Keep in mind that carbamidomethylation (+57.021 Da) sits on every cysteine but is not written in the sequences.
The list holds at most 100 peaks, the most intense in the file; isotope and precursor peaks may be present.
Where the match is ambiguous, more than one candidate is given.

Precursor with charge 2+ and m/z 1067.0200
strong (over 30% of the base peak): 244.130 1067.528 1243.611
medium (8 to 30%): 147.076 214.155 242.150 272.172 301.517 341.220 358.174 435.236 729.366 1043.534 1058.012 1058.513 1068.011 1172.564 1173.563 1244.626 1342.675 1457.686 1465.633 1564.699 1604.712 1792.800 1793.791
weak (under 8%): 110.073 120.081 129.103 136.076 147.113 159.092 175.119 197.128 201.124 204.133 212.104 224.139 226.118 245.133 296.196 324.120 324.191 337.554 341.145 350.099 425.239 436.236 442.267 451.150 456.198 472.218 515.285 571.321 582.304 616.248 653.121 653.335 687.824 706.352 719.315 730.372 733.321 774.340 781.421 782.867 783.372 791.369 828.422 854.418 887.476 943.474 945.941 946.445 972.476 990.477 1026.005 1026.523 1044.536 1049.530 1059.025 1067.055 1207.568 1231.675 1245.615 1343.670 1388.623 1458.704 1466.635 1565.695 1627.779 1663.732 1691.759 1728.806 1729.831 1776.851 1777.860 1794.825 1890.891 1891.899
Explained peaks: 120.081 [F immonium], 136.076 [Y immonium], 175.119 [y1], 201.124 [int VT], 214.155 [a2], 224.139 [b2-H2O], 242.150 [b2], 272.172 [y2], 324.191 [b3-NH3], 341.220 [b3], 350.099 [int SM[Oxidation]D], 425.239 [b4-NH3], 435.236 [y3], 436.236 [y3 isotope], 442.267 [b4], 451.150 [int TSM[Oxidation]D], 582.304 [y4], 729.366 [y5], 730.372 [y5 isotope], 774.340 [b7-NH3], 791.369 [b7], 943.474 [b9-H2O], 1026.523 [y8-NH3], 1043.534 [y8], 1044.536 [y8 isotope], 1058.012 [prec-H2O 2+], 1058.513 [prec-H2O 2+ isotope], 1172.564 [y9], 1173.563 [y9 isotope], 1243.611 [y10], 1342.675 [y11], 1343.670 [y11 isotope], 1457.686 [y12], 1604.712 [y13], 1627.779 [y14-CH4SO], 1691.759 [y14], 1792.800 [y15], 1793.791 [y15 isotope]
Plausible peptides: {"QLVTSM[Oxidation]DVAETNVFFYPR": "99%"}
Modifications: oxidation on M6
Molecular formula: C96H145N23O30S
Share of listed intensity explained: 43%
Backbone bonds with an ion: 14 of 17
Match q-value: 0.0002
Observed mass: 2132.025 Da

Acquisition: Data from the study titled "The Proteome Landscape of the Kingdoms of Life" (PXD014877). Proteins were proteolysed with trypsin. Instrument used: Q Exactive. Fragmentation used: HCD.